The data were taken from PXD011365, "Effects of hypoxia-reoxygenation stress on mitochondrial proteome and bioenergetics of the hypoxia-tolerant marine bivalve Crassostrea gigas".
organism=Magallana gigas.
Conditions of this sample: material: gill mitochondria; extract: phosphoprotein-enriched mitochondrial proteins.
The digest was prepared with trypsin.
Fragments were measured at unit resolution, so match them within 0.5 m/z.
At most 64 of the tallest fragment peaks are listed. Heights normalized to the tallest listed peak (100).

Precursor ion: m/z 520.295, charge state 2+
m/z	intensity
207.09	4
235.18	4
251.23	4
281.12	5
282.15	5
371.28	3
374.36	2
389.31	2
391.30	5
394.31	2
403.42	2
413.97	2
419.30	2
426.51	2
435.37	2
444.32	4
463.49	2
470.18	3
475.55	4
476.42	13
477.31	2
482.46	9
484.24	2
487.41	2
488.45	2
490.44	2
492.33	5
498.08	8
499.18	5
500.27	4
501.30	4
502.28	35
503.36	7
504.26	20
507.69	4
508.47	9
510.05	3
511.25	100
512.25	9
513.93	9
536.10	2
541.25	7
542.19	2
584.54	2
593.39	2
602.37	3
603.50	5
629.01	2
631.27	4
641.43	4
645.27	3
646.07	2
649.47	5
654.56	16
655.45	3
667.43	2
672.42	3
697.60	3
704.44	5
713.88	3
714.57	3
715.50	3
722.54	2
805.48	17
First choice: SFTTVLPFK [0.99]
Modifications: none | Formula: C51H78N10O13 | Theoretical neutral mass: 1038.5750 Da | Matched intensity: 42% | Bond coverage: 5 of 8 | Source protein: Kelch-like protein 28 (CGI_10015771, K1RNQ1) | Taxon: Magallana gigas | Observed mass: 1038.575 Da | Residues whose order the peaks leave open: S1-F2, P7-K9
Peak assignments: [(391.30, "y3"), (504.26, "y4"), (603.50, "y5"), (704.44, "y6"), (805.48, "y7"), (235.18, "b2"), (649.47, "b6"), (419.30, "b4-18"), (207.09, "a2"), (508.47, "a5"), (511.25, "parent-18^2")]